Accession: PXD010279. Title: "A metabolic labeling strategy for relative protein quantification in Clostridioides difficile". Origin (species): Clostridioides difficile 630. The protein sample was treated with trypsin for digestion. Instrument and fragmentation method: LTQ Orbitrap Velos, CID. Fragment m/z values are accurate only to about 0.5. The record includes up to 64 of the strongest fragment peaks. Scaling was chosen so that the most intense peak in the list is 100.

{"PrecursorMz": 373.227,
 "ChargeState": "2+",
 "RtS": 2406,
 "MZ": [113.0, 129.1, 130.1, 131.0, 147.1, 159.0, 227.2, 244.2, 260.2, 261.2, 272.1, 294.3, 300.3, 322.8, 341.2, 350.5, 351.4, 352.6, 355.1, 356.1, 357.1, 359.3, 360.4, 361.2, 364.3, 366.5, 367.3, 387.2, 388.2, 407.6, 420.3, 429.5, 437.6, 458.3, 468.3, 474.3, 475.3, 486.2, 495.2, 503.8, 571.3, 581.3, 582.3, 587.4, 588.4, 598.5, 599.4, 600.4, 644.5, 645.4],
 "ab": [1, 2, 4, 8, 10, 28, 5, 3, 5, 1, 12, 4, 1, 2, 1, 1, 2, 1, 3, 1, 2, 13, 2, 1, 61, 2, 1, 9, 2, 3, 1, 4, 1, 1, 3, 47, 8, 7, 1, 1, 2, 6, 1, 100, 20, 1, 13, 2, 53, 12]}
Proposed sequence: TGLDVLK (prob. 99%)
Monoisotopic mass: 744.4382 Da | Cleavages seen: 6 of 6 | Protein match: L-lactate oxidase (CD630_12630, Q18BC8)
Peaks accounted for:
* 587.4 = y5
* 364.3 = precursor-H2O++
* 644.5 = y6
* 474.3 = y4
* 159.0 = b2
* 588.4 = y5 13C
* 359.3 = y3
* 599.4 = b6
* 645.4 = y6 13C
* 272.1 = b3
* 147.1 = y1
* 387.2 = b4
* 475.3 = y4 13C
* 131.0 = a2
* 486.2 = b5
* 581.3 = b6-H2O
* 260.2 = y2
* 294.3 = y5++
* 130.1 = y1-NH3
* 468.3 = b5-H2O
* 244.2 = a3
* 322.8 = y6++
* 360.4 = y3 13C
* 388.2 = b4 13C
* 600.4 = b6 13C
* 582.3 = b6-H2O 13C